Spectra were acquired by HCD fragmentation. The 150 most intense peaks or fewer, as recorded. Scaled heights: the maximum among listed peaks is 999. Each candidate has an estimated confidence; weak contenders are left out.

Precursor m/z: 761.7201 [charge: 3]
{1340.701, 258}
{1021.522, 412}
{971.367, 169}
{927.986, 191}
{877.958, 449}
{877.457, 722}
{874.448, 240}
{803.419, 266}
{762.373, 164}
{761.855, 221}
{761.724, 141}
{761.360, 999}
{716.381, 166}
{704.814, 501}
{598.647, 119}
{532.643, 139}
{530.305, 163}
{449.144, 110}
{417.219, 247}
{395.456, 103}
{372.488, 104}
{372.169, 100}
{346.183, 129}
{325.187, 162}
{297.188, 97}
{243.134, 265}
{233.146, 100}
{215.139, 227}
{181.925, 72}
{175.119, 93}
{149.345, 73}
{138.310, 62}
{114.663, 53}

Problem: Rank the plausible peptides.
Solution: LEEGTGGGGGKPQAAVASWLAGGGR 99%

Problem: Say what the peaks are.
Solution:
  877.457 y(20)^2
  877.958 y(20)^2 M+1
  803.419 y(8)
  243.134 b(2)
  1340.701 y(14)
  417.219 y(5)
  874.448 y(9)
  215.139 a(2)
  927.986 y(21)^2
  716.381 y(7)
  530.305 y(6)
  761.724 parent^3
  346.183 y(4)
  372.169 b(3)
  175.119 y(1)

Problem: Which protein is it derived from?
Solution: Glucoside xylosyltransferase 1 (GXYLT1, Q4G148), residues 30 to 54.